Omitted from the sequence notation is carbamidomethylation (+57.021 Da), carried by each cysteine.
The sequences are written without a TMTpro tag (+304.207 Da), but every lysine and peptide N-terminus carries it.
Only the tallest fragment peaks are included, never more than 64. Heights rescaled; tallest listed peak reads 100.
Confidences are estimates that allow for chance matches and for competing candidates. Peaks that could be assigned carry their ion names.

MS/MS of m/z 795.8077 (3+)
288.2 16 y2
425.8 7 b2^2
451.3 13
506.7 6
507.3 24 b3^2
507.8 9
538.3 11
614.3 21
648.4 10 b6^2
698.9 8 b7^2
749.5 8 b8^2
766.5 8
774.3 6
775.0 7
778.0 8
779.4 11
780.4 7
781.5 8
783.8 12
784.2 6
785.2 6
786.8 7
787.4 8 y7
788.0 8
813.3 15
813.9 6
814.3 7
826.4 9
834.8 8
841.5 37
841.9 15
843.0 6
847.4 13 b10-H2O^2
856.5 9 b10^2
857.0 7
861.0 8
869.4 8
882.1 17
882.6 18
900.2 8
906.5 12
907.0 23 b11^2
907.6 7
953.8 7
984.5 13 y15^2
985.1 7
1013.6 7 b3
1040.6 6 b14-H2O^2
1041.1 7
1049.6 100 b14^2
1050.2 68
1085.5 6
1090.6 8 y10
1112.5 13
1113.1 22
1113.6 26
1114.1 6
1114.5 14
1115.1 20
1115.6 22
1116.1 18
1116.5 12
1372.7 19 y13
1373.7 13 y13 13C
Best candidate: IKYPGQTTTLTGLDIR
Conf.: 0.99
Not ruled out: none close
Elemental formula: C95[13C]14H183N23[15N]4O31 | Error: +3.7 ppm | Share of listed intensity explained: 33% | Cleavages seen: 10 of 15 | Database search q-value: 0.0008 | Precursor neutral mass: 2384.401 Da | Cleavage: one end was not made by the enzyme | Residues whose order the peaks leave open: P4-Q6, G12-D14, I15-R16

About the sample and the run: The sample analysed here came from Macaca mulatta. The sample: run type: fraction series; material: seminal fluid; mixed conditions: pre-THC, moderate THC, heavy THC and post-discontinuation samples plus pooled reference. For digestion, trypsin was used. MS used: Orbitrap Fusion. The fragment scans are low resolution (about ±0.5 m/z).